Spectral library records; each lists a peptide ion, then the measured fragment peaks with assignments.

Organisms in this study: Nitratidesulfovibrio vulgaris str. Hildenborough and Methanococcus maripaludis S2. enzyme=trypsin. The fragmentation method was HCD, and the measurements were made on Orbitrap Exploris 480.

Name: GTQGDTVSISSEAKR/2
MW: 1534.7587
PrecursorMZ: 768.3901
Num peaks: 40
101.071 17 immonium Q
131.082 4 a2
141.066 11 b2-18
159.077 4 b2
175.120 10 y1
269.126 12 b3-18
301.116 8 QGD internal
344.158 5 b4
374.253 7 y3
385.136 4
402.164 4 TQGD internal
441.174 4 b5-18
459.185 8 b5
539.304 5 y10^2+
542.224 6 b6-18
560.233 8 b6
590.329 9 y5
623.279 4
624.266 3
625.327 10 y12^2+
641.291 10 b7-18
659.304 6 b7
671.837 4
677.361 45 y6
680.351 16 y13-18^2+
680.843 19 y13-17^2+
689.356 20 y13^2+
728.323 3 b8-18
739.879 5 y14^2+
750.378 8
759.385 24 precursor-18^2+
790.446 21 y7
877.478 100 y8
976.547 35 y9
1077.594 32 y10
1192.622 16 y11
1231.630 3 y12-18
1249.644 47 y12
1360.685 3 y13-17
1377.701 3 y13
Certainty: 0.99